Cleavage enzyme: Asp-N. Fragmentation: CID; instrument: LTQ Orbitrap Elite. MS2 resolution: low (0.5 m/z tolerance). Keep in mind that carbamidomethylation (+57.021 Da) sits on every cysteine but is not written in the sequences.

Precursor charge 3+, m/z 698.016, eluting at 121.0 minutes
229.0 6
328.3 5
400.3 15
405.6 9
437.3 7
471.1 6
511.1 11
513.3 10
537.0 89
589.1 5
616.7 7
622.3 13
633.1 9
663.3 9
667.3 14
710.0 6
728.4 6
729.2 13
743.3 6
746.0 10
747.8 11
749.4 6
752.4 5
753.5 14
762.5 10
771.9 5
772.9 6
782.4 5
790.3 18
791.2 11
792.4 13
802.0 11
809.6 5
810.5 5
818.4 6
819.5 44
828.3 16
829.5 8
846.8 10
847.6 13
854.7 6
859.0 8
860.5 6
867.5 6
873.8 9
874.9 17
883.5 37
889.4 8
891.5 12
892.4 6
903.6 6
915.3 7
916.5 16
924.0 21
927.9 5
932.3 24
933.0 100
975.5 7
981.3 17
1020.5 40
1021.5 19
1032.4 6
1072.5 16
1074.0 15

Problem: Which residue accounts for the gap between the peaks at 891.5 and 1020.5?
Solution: For a gap of 129.0, the match is glutamate (E), with residue mass 129.0.

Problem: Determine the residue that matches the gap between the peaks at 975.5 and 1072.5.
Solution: The gap equals 97.0 and corresponds to proline (P), which has a residue mass of 97.1.

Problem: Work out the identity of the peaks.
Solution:
537.0  y8++
1020.5  b9
1021.5  b9 isotope
790.3  b13++
981.3  b16++
1072.5  y8
828.3  y6
400.3  y3
753.5  y12-H2O++
622.3  y15+++
891.5  b8
511.1  b9++
846.8  b14++
762.5  y12++
513.3  y4
633.1  b11++
829.5  y6 isotope
437.3  b8-H2O++
975.5  y7
892.4  b8 isotope
229.0  b2
328.3  b3

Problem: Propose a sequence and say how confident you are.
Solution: DIVQLHGQEPFEWIHML - 99%

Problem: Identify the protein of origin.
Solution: Multifunctional tryptophan biosynthesis protein (trp1, Q92370), residues 640 to 656.